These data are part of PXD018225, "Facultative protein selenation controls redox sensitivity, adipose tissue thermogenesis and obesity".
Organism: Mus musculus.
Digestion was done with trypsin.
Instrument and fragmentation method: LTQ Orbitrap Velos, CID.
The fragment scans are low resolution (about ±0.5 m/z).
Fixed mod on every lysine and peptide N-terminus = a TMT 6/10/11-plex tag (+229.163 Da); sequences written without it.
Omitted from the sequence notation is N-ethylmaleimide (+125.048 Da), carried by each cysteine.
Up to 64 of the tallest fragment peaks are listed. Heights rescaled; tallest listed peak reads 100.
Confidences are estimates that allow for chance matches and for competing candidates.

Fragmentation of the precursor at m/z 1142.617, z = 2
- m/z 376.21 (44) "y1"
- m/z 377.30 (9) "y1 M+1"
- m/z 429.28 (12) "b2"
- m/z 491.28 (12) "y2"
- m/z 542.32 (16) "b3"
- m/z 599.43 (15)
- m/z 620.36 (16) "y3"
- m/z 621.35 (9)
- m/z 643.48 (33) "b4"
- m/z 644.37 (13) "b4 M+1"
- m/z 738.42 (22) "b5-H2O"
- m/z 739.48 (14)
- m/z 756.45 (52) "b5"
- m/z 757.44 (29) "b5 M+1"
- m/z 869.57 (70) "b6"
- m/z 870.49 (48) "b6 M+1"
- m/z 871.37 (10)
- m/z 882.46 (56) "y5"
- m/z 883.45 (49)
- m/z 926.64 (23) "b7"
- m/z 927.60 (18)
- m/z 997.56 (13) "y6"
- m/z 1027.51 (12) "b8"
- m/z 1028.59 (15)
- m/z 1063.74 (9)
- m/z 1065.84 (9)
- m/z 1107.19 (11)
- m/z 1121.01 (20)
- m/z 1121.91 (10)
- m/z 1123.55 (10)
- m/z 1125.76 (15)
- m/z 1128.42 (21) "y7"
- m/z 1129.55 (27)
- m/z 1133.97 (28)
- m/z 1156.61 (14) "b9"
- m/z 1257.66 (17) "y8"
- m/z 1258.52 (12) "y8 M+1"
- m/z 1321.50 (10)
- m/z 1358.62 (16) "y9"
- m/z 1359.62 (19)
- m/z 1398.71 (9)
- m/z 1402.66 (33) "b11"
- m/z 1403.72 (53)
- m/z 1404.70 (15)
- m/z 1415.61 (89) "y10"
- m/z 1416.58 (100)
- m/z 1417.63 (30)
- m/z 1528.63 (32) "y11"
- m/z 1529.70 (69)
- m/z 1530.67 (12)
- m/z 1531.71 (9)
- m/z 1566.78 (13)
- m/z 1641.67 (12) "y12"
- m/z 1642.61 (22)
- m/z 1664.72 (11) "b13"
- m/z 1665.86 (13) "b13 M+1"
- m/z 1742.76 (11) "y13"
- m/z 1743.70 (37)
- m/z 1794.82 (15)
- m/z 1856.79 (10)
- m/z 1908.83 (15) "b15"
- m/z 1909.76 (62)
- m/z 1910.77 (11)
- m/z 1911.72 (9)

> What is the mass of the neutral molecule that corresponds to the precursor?
2283.219 Da, which is the difference m/z − 1.00728 multiplied by 2.

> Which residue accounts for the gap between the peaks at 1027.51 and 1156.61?
That is a gap of 129.10, so it matches glutamate (E) (residue mass 129.04).

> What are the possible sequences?
1. AQLTLLGTEMDYVEDK (99%)

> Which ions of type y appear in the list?
y1, y2, y3, y5, y6, y7, y8, y9, y10, y11, y12 and y13.

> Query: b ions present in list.
b2, b3, b4, b5, b6, b7, b8, b9, b11, b13 and b15.

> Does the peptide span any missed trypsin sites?
None present.

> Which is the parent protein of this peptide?
Iron-sulfur cluster assembly 1 homolog, mitochondrial (Isca1, Q9D924), residues 90 to 105; it is shared, with other genes numbering 1.